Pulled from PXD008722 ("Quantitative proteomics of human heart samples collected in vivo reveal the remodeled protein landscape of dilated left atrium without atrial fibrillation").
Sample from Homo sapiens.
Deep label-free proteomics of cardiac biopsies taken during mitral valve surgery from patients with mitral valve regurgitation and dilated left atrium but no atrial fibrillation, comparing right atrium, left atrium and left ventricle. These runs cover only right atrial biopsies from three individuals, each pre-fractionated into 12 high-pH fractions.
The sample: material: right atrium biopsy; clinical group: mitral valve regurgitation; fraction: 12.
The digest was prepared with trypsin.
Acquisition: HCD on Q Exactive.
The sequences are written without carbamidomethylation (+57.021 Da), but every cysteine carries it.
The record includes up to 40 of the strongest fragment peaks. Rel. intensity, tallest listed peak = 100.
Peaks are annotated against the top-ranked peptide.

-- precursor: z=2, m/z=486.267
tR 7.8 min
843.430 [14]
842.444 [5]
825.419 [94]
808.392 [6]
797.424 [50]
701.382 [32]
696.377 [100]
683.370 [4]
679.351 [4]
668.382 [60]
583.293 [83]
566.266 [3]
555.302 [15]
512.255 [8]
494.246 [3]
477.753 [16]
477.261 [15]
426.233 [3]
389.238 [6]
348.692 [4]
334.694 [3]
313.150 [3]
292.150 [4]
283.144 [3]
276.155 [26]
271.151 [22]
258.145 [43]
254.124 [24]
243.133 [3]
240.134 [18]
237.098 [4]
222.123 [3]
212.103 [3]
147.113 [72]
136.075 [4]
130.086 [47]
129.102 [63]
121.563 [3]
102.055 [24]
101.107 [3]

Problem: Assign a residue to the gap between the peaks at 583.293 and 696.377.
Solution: A difference of 113.084 is observed; it matches leucine or isoleucine (L/I), residue mass 113.084.

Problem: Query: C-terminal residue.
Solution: Lysine (K).

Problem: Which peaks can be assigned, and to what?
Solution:
- b7+, 696.38
- b8+, 825.42
- b6+, 583.29
- y1+, 147.11
- y1-H2O+, 129.10
- a7+, 668.38
- a8+, 797.42
- y1-NH3+, 130.09
- y2-H2O+, 258.15
- y7+, 701.38
- y2+, 276.16
- E immonium, 102.06
- b2-NH3+, 254.12
- b2+, 271.15
- parent-NH3++, 477.75
- a6+, 555.30
- parent-H2O++, 477.26
- b5+, 512.26
- y3+, 389.24
- b8-NH3+, 808.39
- b6++, 292.15
- b7++, 348.69
- b7-NH3+, 679.35
- y7-H2O+, 683.37
- int PGSA, 313.15
- int LE, 243.13
- b5-H2O+, 494.25
- int PGSAL, 426.23
- b6-H2O++, 283.14
- b6-NH3+, 566.27
- K immonium, 101.11

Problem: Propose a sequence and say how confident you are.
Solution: NRPGSALEK [99%]

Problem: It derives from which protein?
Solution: Cytochrome b-c1 complex subunit 1, mitochondrial (UQCRC1, P31930), residues 103 to 111.

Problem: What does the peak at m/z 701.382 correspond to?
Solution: The signal at m/z 701.382 corresponds to y7+, namely the last 7 residues (PGSALEK), charge 1+.

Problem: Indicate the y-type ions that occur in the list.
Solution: y1, y2, y3 and y7.

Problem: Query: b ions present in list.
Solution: b2, b5, b6, b7 and b8.